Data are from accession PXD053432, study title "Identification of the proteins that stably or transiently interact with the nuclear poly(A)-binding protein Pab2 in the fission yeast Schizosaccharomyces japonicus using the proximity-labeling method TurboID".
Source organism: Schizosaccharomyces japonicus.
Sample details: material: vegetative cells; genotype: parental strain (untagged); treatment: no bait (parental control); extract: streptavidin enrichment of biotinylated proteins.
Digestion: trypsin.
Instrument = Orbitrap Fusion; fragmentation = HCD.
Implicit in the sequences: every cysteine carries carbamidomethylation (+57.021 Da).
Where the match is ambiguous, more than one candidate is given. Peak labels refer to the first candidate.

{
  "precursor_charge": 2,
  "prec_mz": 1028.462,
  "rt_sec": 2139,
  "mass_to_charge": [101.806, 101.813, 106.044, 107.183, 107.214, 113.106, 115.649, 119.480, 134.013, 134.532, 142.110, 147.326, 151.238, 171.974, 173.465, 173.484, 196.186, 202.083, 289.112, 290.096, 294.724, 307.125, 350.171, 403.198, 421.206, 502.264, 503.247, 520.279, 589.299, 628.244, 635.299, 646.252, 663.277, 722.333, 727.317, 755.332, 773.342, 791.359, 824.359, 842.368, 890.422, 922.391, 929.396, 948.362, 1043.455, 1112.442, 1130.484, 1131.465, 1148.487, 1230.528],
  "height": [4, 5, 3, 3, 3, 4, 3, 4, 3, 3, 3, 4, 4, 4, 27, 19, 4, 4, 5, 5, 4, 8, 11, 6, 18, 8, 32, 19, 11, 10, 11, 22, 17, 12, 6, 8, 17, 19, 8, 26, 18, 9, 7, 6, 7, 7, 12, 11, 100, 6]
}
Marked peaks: [(307.125, "y3"), (503.247, "y5"), (663.277, "y6"), (922.391, "y9"), (1148.487, "y11"), (350.171, "b3"), (421.206, "b4"), (520.279, "b5"), (635.299, "b6"), (722.333, "b7"), (202.083, "y2-H2O"), (289.112, "y3-H2O"), (290.096, "y3-NH3"), (646.252, "y6-NH3"), (1130.484, "y11-H2O"), (1131.465, "y11-NH3"), (1230.528, "y12-NH3"), (403.198, "b4-H2O"), (502.264, "b5-H2O"), (791.359, "b8-H2O"), (890.422, "b9-H2O")]
Likeliest peptide: SYVAVDSSVPEGTTCPVSNS [99%]
Modifications: only the fixed ones | Formula: C85H134N22O35S | Explained intensity: 62% | Protein: Reticulon-like protein (rtn1, B6JZ25) | Residues: 109-128 | Taxon: Schizosaccharomyces japonicus | Precursor neutral mass: 2054.909 Da